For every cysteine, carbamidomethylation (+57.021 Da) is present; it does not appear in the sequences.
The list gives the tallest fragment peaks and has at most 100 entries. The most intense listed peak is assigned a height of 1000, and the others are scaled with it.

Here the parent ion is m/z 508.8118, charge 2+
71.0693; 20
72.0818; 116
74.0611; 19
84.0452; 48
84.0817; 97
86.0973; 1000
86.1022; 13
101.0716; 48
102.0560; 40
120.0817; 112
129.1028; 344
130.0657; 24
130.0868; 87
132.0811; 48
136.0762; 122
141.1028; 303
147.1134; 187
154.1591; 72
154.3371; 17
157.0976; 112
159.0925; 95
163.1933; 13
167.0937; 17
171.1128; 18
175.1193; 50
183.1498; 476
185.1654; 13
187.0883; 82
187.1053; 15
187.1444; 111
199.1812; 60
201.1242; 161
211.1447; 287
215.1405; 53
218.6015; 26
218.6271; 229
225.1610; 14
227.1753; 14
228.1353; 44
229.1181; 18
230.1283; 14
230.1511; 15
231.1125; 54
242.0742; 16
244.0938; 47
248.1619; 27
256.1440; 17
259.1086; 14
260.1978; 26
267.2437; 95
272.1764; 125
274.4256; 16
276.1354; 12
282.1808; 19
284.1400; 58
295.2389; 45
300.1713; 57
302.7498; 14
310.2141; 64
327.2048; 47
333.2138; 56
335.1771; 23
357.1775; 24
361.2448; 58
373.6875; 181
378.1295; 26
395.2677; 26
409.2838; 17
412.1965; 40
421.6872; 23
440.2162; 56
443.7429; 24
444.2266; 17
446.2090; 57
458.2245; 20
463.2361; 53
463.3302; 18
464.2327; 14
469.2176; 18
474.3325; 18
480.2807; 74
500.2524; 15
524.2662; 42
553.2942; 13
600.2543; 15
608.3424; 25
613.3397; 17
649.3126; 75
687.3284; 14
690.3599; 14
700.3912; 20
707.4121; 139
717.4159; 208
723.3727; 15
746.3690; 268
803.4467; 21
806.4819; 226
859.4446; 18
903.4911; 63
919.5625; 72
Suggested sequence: PLVVQFSVK (confident)
Modified residues: none | Theoretical neutral mass: 1015.6066 Da | Explained intensity: 47% | Bond coverage: 7 of 8 | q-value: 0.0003 | From protein: Calreticulin (Calr, P29413) | Neutral mass: 1015.609 Da
Assignments:
72.0818  imm V
84.0452  imm Q-NH3
84.0817  imm K-NH3
86.0973  imm L/I
101.0716  imm Q
120.0817  imm F
129.1028  y1-H2O
130.0868  y1-NH3
147.1134  y1
183.1498  a2
211.1447  b2
310.2141  b3
327.2048  VVQ internal
333.2138  y3
409.2838  b4
480.2807  y4
608.3424  y5
707.4121  y6
806.4819  y7
919.5625  y8

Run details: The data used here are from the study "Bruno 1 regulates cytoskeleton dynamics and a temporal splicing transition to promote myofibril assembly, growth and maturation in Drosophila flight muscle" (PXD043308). Biological source: Drosophila melanogaster. Experimental condition: material: flight muscle. Cleavage enzyme: trypsin. Instrument: Q Exactive HF; fragmentation: HCD.